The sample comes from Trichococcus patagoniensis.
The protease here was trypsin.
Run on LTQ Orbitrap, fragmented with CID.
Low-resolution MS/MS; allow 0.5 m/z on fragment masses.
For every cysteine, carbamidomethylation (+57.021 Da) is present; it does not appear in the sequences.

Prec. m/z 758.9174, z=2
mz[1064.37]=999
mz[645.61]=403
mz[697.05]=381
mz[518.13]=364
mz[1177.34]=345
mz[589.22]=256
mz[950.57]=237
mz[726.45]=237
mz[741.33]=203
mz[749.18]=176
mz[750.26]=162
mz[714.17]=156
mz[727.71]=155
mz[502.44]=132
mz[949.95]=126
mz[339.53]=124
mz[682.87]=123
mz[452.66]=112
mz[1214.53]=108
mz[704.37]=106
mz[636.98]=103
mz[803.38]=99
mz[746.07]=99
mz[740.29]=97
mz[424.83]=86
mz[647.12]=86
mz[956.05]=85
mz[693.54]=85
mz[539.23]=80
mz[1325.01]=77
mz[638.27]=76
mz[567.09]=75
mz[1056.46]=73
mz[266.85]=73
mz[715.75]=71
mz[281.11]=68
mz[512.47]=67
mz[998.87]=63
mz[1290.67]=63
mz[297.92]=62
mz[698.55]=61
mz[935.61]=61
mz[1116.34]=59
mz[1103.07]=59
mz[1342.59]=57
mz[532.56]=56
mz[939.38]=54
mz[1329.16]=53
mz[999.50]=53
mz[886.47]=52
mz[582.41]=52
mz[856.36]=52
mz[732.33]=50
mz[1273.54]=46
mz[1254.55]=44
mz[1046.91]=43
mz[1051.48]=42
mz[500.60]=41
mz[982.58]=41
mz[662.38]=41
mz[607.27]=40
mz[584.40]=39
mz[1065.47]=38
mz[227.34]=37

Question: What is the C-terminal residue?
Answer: R, arginine.

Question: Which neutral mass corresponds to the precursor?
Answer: 1515.820 Da, which is the difference m/z − 1.00728 multiplied by 2.

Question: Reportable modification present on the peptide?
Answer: Yes, the peptide is modified: oxidation on M6.

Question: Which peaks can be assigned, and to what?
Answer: 518.13: y(5) | 746.07: y(7) | 803.38: y(8) | 950.57: y(9) | 1064.37: y(10) | 532.56: y(10)++ | 1177.34: y(11) | 589.22: y(11)++ | 1290.67: y(12) | 645.61: y(12)++ | 567.09: b(5) | 714.17: b(6) | 886.47: b(8) | 999.50: b(9) | 1214.53: b(11) | 1342.59: b(13) | 1273.54: y(12)-NH3 | 636.98: y(12)-H2O++ | 693.54: y(13)-H2O++ | 1254.55: b(12)-NH3 | 539.23: a(5) | 1065.47: y(10) 13C

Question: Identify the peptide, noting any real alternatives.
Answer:
  ILILNM(+15.99)GDLTNGAR (secure, 99%)

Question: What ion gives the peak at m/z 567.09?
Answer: m/z 567.09 = b(5); the first 5 residues (ILILN), charge 1+.